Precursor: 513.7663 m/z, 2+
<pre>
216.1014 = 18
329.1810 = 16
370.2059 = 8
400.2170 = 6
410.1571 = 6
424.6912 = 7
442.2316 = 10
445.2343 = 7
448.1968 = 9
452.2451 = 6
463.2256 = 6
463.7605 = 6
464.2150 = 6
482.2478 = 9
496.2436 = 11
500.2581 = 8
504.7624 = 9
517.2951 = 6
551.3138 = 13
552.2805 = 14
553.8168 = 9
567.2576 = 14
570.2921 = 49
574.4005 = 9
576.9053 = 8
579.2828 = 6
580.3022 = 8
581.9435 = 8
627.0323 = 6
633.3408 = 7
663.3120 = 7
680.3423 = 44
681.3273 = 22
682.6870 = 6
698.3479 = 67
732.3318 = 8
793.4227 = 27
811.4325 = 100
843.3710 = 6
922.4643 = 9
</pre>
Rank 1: SQLQAEHTL (very strong, 99%)
Mods: none; Molecular formula: C43H71N13O16; Monoisotopic mass: 1025.5142 Da; Matched intensity: 65%; Cleavages seen: 4 of 8; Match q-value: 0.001; From protein: Rho GTPase-activating protein 35 (Arhgap35, Q91YM2); Location: 1491-1499; Species: Mus musculus; Stretches of unproven order: S1-Q2, A5-E6, H7-L9
Peak identities: 370.2059 y3, 570.2921 y5, 698.3479 y6, 811.4325 y7, 216.1014 b2, 329.1810 b3, 552.2805 y5-H2O, 680.3423 y6-H2O, 681.3273 y6-NH3, 793.4227 y7-H2O, 922.4643 y8-NH3, 504.7624 prec-H2O^2, 442.2316 int LQAE

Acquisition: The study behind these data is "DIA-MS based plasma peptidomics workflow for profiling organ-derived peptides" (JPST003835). This one is from Mus musculus. The sample: material: liver; extract: endogenous peptide extract. These peptides were analyzed without prior protease digestion. For these measurements the instrument was timsTOF HT.